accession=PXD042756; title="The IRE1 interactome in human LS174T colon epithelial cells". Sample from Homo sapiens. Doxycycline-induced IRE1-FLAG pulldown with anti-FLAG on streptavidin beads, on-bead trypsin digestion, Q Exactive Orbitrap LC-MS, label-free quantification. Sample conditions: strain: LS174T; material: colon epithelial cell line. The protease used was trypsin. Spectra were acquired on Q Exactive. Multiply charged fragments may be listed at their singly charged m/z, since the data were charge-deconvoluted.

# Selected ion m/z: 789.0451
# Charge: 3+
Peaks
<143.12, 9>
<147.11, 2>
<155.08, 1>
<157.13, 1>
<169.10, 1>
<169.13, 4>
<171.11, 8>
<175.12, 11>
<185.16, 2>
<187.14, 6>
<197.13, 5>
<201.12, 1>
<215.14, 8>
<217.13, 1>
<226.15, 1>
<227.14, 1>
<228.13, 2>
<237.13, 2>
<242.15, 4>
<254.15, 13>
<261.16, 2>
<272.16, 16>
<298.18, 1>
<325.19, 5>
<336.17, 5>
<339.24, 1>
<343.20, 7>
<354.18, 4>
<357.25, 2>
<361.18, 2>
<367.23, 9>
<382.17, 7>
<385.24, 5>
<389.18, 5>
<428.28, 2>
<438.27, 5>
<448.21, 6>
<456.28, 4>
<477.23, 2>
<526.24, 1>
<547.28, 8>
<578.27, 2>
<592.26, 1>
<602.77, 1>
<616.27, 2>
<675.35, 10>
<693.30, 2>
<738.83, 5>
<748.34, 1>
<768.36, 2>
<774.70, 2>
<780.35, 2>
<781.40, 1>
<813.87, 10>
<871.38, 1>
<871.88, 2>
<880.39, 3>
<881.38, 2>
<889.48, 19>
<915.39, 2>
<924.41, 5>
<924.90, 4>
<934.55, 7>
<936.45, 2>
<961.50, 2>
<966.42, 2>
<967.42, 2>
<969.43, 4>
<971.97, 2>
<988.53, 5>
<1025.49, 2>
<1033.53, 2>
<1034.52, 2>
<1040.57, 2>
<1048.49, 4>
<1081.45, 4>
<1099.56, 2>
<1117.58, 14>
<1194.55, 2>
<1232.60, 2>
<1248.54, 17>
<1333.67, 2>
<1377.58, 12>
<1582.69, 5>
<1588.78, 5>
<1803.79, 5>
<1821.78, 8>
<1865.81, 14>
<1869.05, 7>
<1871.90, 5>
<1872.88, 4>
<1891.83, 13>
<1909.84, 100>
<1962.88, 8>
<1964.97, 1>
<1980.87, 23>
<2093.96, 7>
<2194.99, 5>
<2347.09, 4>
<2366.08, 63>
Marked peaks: 175.12 (y1); 361.18 (y3); 448.21 (y4); 547.28 (y5); 675.35 (y6); 889.48 (y8); 988.53 (y9); 1117.58 (y10); 1232.60 (y11); 1333.67 (y12); 1588.78 (y15); 871.38 (y16^2); 1909.84 (y18); 1980.87 (y19); 2093.96 (y20); 2194.99 (y21); 171.11 (b2); 272.16 (b3); 385.24 (b4); 456.28 (b5); 1248.54 (b13); 1377.58 (b14); 1099.56 (y10-H2O); 1891.83 (y18-H2O); 1962.88 (y19-H2O); 254.15 (b3-H2O); 367.23 (b4-H2O); 438.27 (b5-H2O); 143.12 (a2); 357.25 (a4); 428.28 (a5); 155.08 (GP internal); 169.10 (AP internal); 187.14 (LT-CO internal); 197.13 (LT-H2O internal); 201.12 (VT internal); 215.14 (LT internal); 228.13 (QV internal); 242.15 (LQ internal); 325.19 (TLQ-H2O internal); 343.20 (TLQ internal); 871.88 (y16^2 isotope)
Match: GLTLAPADGPTTDEVTLQVSGER with a calcium ion in place of two protons (+37.947 Da) (unlocalised) (confidence 0.90)
Taxon: Homo sapiens; Measured neutral mass: 2364.113 Da